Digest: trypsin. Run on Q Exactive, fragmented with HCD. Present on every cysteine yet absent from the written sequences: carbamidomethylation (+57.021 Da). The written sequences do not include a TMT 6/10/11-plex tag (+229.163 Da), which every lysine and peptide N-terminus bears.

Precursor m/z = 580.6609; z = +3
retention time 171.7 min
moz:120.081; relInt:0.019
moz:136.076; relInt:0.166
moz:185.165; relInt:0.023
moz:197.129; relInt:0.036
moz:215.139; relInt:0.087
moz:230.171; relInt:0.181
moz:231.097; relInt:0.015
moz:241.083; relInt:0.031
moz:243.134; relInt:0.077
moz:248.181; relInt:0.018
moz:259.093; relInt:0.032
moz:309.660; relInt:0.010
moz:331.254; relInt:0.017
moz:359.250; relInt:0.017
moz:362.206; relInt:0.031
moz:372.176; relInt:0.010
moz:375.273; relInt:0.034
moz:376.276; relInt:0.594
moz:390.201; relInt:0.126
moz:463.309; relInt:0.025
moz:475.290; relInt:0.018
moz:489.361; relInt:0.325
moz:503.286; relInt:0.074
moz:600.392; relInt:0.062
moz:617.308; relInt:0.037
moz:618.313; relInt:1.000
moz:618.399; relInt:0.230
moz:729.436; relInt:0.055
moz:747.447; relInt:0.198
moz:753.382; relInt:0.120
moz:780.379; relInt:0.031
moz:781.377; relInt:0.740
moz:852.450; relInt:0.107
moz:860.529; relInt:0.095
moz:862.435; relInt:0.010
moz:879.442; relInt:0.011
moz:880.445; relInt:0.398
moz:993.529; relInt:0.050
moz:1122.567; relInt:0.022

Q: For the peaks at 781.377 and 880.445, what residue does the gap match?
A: The separation is 99.068, consistent with valine (V) at residue mass 99.068.

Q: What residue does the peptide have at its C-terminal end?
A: Lysine (K).

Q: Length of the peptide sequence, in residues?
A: 10 residues.

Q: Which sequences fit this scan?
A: CLDYVLEELK, 99%

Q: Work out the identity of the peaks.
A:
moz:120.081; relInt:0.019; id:unknown
moz:136.076; relInt:0.166; id:imm. Y
moz:185.165; relInt:0.023; id:unknown
moz:197.129; relInt:0.036; id:unknown
moz:215.139; relInt:0.087; id:internal LE-CO
moz:230.171; relInt:0.181; id:tag ion
moz:231.097; relInt:0.015; id:internal EE-CO
moz:241.083; relInt:0.031; id:internal EE-H2O
moz:243.134; relInt:0.077; id:internal LE
moz:248.181; relInt:0.018; id:unknown
moz:259.093; relInt:0.032; id:internal EE
moz:309.660; relInt:0.010; id:unknown
moz:331.254; relInt:0.017; id:unknown
moz:359.250; relInt:0.017; id:y1-NH3
moz:362.206; relInt:0.031; id:a1
moz:372.176; relInt:0.010; id:internal LEE
moz:375.273; relInt:0.034; id:unknown
moz:376.276; relInt:0.594; id:y1
moz:390.201; relInt:0.126; id:b1
moz:463.309; relInt:0.025; id:unknown
moz:475.290; relInt:0.018; id:a2
moz:489.361; relInt:0.325; id:y2
moz:503.286; relInt:0.074; id:b2
moz:600.392; relInt:0.062; id:y3-H2O
moz:617.308; relInt:0.037; id:unknown
moz:618.313; relInt:1.000; id:b3
moz:618.399; relInt:0.230; id:y3
moz:729.436; relInt:0.055; id:y4-H2O
moz:747.447; relInt:0.198; id:y4
moz:753.382; relInt:0.120; id:a4
moz:780.379; relInt:0.031; id:unknown
moz:781.377; relInt:0.740; id:b4
moz:852.450; relInt:0.107; id:a5
moz:860.529; relInt:0.095; id:y5
moz:862.435; relInt:0.010; id:b5-H2O
moz:879.442; relInt:0.011; id:unknown
moz:880.445; relInt:0.398; id:b5
moz:993.529; relInt:0.050; id:b6
moz:1122.567; relInt:0.022; id:b7

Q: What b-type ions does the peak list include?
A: b1, b2, b3, b4, b5, b6 and b7.

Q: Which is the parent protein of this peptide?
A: Proline dehydrogenase 1, mitochondrial (PRODH, O43272), residues 477 to 486.

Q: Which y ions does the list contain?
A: y1, y2, y3, y4 and y5.

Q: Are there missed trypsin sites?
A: Missed cleavages: none.